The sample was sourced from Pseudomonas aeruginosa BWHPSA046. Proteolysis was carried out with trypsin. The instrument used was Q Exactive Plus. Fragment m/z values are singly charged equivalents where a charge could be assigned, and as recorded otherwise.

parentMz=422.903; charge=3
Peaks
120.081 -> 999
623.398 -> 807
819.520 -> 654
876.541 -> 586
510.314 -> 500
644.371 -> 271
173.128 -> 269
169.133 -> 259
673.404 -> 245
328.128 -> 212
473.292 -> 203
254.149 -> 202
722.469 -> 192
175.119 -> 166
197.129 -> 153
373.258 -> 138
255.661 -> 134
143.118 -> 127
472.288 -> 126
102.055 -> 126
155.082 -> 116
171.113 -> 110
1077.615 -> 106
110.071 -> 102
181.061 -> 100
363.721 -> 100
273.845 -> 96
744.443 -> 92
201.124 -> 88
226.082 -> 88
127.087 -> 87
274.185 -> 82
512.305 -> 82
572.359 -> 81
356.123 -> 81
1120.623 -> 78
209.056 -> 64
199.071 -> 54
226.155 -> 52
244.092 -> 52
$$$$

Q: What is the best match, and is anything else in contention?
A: ENFGPVLHVVR
Estimated confidence: near certain, 99%
Other contenders: n/a

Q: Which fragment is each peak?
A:
* 102.055 = a1
* 110.071 = immonium H
* 120.081 = immonium F
* 127.087 = GP-CO internal
* 155.082 = GP internal
* 169.133 = PV-CO internal
* 175.119 = y1
* 197.129 = PV internal
* 226.082 = b2-H2O
* 244.092 = b2
* 254.149 = GPV internal
* 255.661 = y4++
* 274.185 = y2
* 373.258 = y3
* 510.314 = y4
* 512.305 = y9++
* 623.398 = y5
* 722.469 = y6
* 819.520 = y7
* 876.541 = y8
* 1120.623 = y10-NH3

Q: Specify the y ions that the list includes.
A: y1, y2, y3, y4, y5, y6, y7, y8 and y9.

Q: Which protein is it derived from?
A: Bifunctional protein PutA (putA, A0A232D4Q0), residues 943 to 953 (other genes whose proteins hold it: 2).